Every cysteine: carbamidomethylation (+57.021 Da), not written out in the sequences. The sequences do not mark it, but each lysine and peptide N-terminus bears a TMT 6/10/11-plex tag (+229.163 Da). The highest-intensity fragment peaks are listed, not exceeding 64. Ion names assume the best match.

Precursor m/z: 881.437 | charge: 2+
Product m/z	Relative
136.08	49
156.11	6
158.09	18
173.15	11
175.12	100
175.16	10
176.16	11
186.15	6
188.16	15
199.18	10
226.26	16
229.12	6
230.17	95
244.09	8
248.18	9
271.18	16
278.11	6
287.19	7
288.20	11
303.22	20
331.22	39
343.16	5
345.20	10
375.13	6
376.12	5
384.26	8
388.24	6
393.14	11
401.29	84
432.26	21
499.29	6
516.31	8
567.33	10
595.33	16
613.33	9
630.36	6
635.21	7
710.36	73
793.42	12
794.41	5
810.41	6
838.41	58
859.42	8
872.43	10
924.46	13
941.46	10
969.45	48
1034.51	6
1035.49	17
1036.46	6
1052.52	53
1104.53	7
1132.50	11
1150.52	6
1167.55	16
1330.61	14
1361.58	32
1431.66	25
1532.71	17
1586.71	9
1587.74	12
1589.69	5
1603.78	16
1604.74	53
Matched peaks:
175.12: y1 +R
288.20: y2 +L
401.29: y3 +L
516.31: y4 +D
630.36: y5 +N
793.42: y6 +Y
924.46: y7 +M
1052.52: y8 +Q
1167.55: y9 +D
1330.61: y10 +Y
1431.66: y11 +T
331.22: b1 +T
432.26: b2 +T
595.33: b3 +Y
710.36: b4 +D
838.41: b5 +Q
969.45: b6 +M
1132.50: b7 +Y
1361.58: b9 +ND
1587.74: b11 +LL
158.09: y1-NH3
271.18: y2-NH3
384.26: y3-NH3
499.29: y4-NH3
613.33: y5-NH3
1034.51: y8-H2O
1035.49: y8-NH3
1150.52: y9-NH3
303.22: a1
567.33: a3
810.41: a5
941.46: a6
872.43: prec-H2O^2
229.12: int(DL)
244.09: int(DQ)
278.11: int(YN)
343.16: int(NDL)
375.13: int(DQM)
393.14: int(YND)
136.08: imm Y
230.17: intact tag
Potential peptides:
* TTYDQMYNDLLR (prob. 99%)
Modifications: only the fixed ones
Chemical formula: C74[13C]4H121N18[15N]O25S
Calculated mass: 1760.8606 Da
Bonds covered: 11 of 11
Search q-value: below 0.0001
Species: Homo sapiens
Residues the ladder does not order: none

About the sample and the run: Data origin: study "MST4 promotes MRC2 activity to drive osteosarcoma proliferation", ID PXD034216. The sample originates from Homo sapiens. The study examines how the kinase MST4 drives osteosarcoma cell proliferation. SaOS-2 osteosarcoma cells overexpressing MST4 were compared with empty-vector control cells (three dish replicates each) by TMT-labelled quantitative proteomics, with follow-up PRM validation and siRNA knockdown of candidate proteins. Recorded for this sample: strain: SaOS-2; material: osteosarcoma cells; tmt mix: MST4 overexpression and empty vector control, three replicates each. The proteins had been digested by trypsin. Peptides were fragmented with HCD and the spectra were recorded on Orbitrap Fusion.